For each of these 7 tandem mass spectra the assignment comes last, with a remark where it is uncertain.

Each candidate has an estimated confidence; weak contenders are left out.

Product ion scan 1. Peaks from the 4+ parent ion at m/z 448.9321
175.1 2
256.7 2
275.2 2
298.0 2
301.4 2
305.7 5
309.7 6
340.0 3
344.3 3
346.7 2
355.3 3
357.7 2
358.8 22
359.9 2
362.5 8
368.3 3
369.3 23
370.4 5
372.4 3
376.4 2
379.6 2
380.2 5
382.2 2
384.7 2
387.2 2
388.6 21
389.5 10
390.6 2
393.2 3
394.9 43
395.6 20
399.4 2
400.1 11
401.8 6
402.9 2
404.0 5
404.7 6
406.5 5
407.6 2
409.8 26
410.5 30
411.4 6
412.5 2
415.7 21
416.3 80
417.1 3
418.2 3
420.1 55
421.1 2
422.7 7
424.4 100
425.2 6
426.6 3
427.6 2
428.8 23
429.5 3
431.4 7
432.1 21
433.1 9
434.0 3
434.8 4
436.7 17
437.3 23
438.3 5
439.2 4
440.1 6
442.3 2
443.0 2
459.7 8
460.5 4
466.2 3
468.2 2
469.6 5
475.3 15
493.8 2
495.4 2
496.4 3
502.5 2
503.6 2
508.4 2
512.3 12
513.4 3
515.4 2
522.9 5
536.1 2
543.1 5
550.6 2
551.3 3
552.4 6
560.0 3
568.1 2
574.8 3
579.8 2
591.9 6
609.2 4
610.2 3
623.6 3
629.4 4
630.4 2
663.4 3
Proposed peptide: unknown

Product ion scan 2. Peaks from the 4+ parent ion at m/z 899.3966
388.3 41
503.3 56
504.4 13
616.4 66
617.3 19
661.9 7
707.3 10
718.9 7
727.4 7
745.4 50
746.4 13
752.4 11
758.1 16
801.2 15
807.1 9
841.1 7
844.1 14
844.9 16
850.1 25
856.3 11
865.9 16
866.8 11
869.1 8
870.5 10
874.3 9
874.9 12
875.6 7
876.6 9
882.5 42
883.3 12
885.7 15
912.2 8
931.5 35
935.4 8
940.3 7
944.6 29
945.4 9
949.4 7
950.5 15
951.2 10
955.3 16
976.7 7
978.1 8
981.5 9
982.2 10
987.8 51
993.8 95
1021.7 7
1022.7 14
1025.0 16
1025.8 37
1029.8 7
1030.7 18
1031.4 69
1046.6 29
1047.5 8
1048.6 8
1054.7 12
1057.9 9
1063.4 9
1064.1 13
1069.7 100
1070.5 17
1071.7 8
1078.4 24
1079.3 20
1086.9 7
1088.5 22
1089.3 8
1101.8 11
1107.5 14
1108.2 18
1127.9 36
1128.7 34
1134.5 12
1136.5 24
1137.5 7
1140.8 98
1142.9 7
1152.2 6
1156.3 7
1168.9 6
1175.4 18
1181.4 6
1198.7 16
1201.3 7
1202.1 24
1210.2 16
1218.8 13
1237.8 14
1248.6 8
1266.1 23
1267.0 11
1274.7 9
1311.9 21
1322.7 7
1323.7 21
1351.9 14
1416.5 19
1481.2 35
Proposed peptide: QSSMAPEKIPEPS(ph)VHSEEEVFEDGEEIDGGVR isolated at M+1 - 0.65; QSSMAPEKIPEPSVHS(ph)EEEVFEDGEEIDGGVR isolated at M+1 - 0.15; QSS(ph)MAPEKIPEPSVHSEEEVFEDGEEIDGGVR isolated at M+1 - 0.10; QS(ph)SMAPEKIPEPSVHSEEEVFEDGEEIDGGVR isolated at M+1 - 0.10
Fragment ions, assuming the first: 388.3 = y4 | 503.3 = y5 | 504.4 = y5 isotope | 616.4 = y6 | 617.3 = y6 isotope | 661.9 = y12²⁺ | 727.4 = y7-H2O | 745.4 = y7 | 746.4 = y7 isotope | 850.1 = b15²⁺ or b22³⁺ | 931.5 = y9 | 993.8 = b26³⁺ | 1022.7 = b18²⁺ | 1031.4 = b27³⁺ | 1046.6 = y10 | 1047.5 = y10 isotope | 1069.7 = b10 or b28³⁺ | 1086.9 = b19²⁺ | 1136.5 = b20²⁺ | 1140.8 = b31³⁺ | 1175.4 = y11 | 1198.7 = y21²⁺ or b11 | 1210.2 = b21²⁺ | 1274.7 = b22²⁺ | 1311.9 = b24-H3PO4²⁺ or y23²⁺ | 1322.7 = y12

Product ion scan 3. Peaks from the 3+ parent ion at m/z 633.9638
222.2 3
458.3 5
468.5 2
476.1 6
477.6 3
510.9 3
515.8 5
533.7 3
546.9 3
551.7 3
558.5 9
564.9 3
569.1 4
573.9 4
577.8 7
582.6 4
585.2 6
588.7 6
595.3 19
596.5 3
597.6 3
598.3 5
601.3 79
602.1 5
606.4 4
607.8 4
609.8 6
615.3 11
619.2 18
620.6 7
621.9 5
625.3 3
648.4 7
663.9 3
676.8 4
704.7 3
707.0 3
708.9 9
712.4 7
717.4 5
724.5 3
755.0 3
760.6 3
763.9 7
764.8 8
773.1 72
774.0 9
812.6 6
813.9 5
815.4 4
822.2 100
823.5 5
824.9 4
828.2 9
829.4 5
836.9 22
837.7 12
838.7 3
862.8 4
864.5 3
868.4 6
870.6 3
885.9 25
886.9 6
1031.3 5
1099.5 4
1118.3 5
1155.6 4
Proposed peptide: KKPEVAESSKS(ph)GDEAEK isolated at M+1 - 0.50; KKPEVAESS(ph)KSGDEAEK isolated at M+1 - 0.40; KKPEVAES(ph)SKSGDEAEK isolated at M+1 - 0.10
Fragment ions, assuming the first: 476.1 = y4 | 601.3 = precursor-H3PO4³⁺ | 708.9 = y13²⁺ | 712.4 = b13²⁺ | 717.4 = y7-H3PO4 | 724.5 = y14-H3PO4²⁺ | 773.1 = y15-H3PO4²⁺ or y14²⁺ | 822.2 = y15²⁺ | 828.2 = b16-H3PO4²⁺ | 836.9 = y16-H3PO4²⁺ | 885.9 = y16²⁺

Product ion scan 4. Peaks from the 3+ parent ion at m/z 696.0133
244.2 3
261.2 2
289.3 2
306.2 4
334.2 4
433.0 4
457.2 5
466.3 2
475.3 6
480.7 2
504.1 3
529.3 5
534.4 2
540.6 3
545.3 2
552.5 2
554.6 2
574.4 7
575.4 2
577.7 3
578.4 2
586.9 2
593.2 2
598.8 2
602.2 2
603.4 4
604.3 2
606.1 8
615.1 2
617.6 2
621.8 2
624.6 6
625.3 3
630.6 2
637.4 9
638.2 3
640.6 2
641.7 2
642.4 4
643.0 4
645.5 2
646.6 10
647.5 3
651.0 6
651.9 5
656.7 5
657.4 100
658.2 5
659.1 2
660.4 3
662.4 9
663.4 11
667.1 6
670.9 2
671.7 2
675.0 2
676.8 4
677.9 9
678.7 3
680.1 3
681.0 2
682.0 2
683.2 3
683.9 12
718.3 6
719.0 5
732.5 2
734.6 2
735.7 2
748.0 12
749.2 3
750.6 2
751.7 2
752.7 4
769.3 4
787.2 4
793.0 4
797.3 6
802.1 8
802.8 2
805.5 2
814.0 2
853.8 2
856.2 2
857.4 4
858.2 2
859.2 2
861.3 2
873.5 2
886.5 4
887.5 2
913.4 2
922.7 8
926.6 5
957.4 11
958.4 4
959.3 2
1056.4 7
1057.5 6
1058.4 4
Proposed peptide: QILQS(ph)PKMS(ph)PQLVLTNK isolated at M+1 - 0.98
Theoretical neutral mass: 2084.0142 Da
Explained intensity: 9%
Bond coverage: 3 of 16
Fragment ions: 475.3 = y4 | 574.4 = y5 | 575.4 = y5 isotope | 586.9 = b10-H3PO4²⁺ | 651.0 = b11-H3PO4²⁺ | 663.4 = precursor-H3PO4³⁺ | 922.7 = y15²⁺

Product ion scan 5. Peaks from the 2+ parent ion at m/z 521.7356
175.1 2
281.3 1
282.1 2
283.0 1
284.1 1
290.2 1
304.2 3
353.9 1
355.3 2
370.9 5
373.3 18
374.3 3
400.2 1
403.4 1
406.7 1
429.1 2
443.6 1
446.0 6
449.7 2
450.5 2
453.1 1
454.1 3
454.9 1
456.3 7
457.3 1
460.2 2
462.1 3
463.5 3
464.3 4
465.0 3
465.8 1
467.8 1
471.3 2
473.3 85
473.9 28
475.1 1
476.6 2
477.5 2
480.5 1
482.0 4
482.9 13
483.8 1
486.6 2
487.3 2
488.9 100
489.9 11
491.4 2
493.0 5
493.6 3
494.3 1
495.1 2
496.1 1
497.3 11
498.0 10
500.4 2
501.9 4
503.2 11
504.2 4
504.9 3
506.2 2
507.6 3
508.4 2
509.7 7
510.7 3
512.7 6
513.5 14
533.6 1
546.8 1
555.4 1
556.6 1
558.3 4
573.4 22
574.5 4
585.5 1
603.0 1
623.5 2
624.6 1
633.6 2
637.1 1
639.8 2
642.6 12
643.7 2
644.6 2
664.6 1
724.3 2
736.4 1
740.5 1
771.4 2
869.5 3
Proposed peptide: S(ph)DAEIASLR isolated at M+1 - 0.30; other - 0.70
Fragment ions: 175.1 = y1 | 465.0 = b4-H2O | 465.8 = b4-H2O isotope | 482.9 = b4 | 483.8 = b4 isotope | 498.0 = b5-H3PO4

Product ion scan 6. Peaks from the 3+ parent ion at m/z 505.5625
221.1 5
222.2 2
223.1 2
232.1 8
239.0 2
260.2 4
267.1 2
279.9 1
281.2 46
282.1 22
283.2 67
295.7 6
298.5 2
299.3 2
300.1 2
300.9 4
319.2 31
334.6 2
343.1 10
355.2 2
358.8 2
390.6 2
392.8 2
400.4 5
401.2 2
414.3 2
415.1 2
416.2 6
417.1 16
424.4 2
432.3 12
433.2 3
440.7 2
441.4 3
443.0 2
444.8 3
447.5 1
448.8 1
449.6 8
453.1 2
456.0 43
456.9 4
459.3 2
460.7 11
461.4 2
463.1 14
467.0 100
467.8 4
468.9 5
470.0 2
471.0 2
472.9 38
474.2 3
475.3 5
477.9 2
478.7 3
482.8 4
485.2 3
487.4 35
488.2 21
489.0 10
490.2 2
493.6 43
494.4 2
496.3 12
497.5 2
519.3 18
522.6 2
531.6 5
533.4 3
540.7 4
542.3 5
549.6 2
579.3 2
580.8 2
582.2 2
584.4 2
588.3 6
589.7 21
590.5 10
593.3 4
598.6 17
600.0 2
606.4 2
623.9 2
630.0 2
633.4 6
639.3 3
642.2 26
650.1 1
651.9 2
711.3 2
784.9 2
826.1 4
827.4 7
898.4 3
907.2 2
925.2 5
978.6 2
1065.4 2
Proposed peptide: S(ph)ATIEEDVASISGR - 0.85; SAT(ph)IEEDVASISGR - 0.15
Theoretical neutral mass: 1513.6661 Da
Explained intensity: 41%
Bond coverage: 6 of 13
Fragment ions, assuming the first: 221.1 = b2-H2O | 232.1 = y2 | 260.2 = y5²⁺ | 295.7 = y6²⁺ | 319.2 = y3 | 432.3 = y4 | 433.2 = y4 isotope | 449.6 = b9-H3PO4²⁺ | 463.1 = b8²⁺ | 467.0 = y9²⁺ | 472.9 = precursor-H3PO4³⁺ | 493.6 = b10-H3PO4²⁺ | 519.3 = y5 | 542.3 = b10²⁺ | 598.6 = b11²⁺ | 642.2 = b12²⁺ | 827.4 = b8-H3PO4 | 898.4 = b9-H3PO4

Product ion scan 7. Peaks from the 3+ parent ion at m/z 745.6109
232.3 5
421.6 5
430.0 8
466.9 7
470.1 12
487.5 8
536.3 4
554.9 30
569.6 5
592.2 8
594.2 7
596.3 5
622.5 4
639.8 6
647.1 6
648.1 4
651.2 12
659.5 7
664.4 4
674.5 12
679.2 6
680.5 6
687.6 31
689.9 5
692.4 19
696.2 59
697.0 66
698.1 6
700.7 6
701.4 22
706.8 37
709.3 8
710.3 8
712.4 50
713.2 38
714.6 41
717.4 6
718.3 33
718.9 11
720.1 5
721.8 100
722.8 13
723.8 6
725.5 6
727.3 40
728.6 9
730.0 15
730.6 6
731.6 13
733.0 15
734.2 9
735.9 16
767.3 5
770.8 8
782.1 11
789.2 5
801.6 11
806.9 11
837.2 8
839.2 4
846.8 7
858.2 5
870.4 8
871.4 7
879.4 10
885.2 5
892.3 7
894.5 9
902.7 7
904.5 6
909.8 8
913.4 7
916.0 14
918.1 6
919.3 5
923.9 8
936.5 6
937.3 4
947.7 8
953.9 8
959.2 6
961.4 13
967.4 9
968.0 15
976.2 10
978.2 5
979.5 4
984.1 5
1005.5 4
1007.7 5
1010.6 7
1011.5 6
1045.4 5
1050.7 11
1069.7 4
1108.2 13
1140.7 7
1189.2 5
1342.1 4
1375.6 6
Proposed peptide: VMAADASVFSFGDEDDFES(ph)D isolated at M+1 - 0.75; other - 0.25
Fragment ions: 430.0 = y3 | 470.1 = b5-H2O | 554.9 = b11-H2O²⁺ | 592.2 = b12²⁺ | 594.2 = y5-H3PO4 | 709.3 = y6-H3PO4 | 712.4 = precursor-H3PO4³⁺ | 714.6 = b14²⁺ | 727.3 = b8-H2O | 789.2 = y6-H2O | 961.4 = b10-H2O | 967.4 = b18²⁺ | 979.5 = b10 | 1050.7 = b19²⁺ | 1108.2 = y9

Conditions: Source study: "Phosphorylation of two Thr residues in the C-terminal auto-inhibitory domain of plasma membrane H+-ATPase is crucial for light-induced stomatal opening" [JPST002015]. The sample was prepared from Arabidopsis thaliana. Guard cell protoplasts stopped with TCA; urea lysis, reduction/alkylation, Lys-C/trypsin digestion, phosphopeptide enrichment by HAMMOC (lactic acid-modified titania); nanoLC-MS/MS on C18, LTQ-Orbitrap, DDA top-10. Proteins were subjected to digestion with trypsin. Run on LTQ Orbitrap. The fragment scans are low resolution (about ±0.5 m/z).